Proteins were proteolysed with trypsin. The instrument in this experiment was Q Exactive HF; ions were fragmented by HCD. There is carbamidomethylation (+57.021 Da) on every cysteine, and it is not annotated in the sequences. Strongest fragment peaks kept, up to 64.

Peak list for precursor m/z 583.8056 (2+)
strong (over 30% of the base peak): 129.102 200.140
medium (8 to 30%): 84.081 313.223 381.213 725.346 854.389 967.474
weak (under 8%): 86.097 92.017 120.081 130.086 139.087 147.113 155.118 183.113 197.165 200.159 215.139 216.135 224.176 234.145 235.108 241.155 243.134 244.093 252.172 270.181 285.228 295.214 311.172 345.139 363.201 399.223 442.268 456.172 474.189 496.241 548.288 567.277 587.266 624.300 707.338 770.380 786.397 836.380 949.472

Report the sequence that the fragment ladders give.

The precursor, m/z 583.8056 with charge state 2+, has neutral mass 1165.597 Da.

y series | from C-terminus | start H2O + H+ (19.018):
y1 147.113: +128.095 = K
y2 234.145: +87.032 = S
y3 381.213: +147.068 = F
y4 496.241: +115.028 = D
y5 567.277: +71.036 = A
y6 624.300: +57.023 = G
y7 725.346: +101.046 = T
y8 854.389: +129.043 = E
y9 967.474: +113.085 = L/I
Interval from the last y ion to the full peptide (MH+): 199.13 = a gap that could be A + K

b series, N-terminal end first, starting from the mass of a proton (1.007):
b2 200.140: +199.133 = a gap that could be A + K
b3 313.223: +113.083 = L/I
b4 442.268: +129.045 = E
b ion 786.397: +344.129 = residues left unassigned
From the last b ion up to MH+ less water: 362.20 = residues left unassigned

These singly charged ions give only part of the sequence: <199.133>LETGADFSK. Leu and Ile weigh the same, so both are written L.

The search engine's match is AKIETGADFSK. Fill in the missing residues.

199.133 Da is AK, whose residues add up to 199.132.
Its calculated mass is 1165.598 Da, and the precursor gives 1165.597.

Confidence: high
Peak identities: 84.081 (imm K-NH3); 86.097 (imm L/I); 120.081 (imm F); 129.102 (y1-H2O); 130.086 (y1-NH3); 147.113 (y1); 183.113 (b2-NH3); 200.140 (b2); 215.139 (internal IE-CO); 216.135 (y2-H2O); 234.145 (y2); 235.108 (internal FS); 243.134 (internal IE); 244.093 (internal GAD); 285.228 (a3); 295.214 (b3-H2O); 313.223 (b3); 345.139 (internal TGAD); 363.201 (y3-H2O); 381.213 (y3); 442.268 (b4); 496.241 (y4); 548.288 (y10 2+); 567.277 (y5); 624.300 (y6); 707.338 (y7-H2O); 725.346 (y7); 786.397 (b8); 836.380 (y8-H2O); 854.389 (y8); 949.472 (y9-H2O); 967.474 (y9)